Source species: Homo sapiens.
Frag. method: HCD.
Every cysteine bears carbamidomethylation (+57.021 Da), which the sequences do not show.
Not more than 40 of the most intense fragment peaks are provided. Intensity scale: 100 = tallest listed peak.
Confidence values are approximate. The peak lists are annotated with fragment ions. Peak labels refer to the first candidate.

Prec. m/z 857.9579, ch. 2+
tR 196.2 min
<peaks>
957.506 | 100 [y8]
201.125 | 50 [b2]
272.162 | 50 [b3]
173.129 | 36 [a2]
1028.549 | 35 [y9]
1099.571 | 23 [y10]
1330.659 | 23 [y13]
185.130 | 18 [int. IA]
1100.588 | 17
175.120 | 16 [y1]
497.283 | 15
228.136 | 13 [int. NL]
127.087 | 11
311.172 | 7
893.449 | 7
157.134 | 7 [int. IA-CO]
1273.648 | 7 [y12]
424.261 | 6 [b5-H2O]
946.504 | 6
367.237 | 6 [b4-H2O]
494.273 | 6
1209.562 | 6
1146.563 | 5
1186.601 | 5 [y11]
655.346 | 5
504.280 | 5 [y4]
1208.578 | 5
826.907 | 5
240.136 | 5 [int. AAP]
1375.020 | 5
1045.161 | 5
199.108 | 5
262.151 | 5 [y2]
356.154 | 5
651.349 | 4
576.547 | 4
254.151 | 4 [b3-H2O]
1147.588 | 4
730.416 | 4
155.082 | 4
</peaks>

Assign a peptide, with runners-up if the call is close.
SIALGSSAAPNLEELSR, very high

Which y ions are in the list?
y1, y2, y4, y8, y9, y10, y11, y12 and y13.

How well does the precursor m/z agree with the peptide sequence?
From the calculated m/z, 857.9521, an error of +6.7 ppm follows.

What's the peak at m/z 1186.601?
m/z 1186.601 corresponds to y11, i.e. the last 11 residues (SAAPNLEELSR), charge 1+.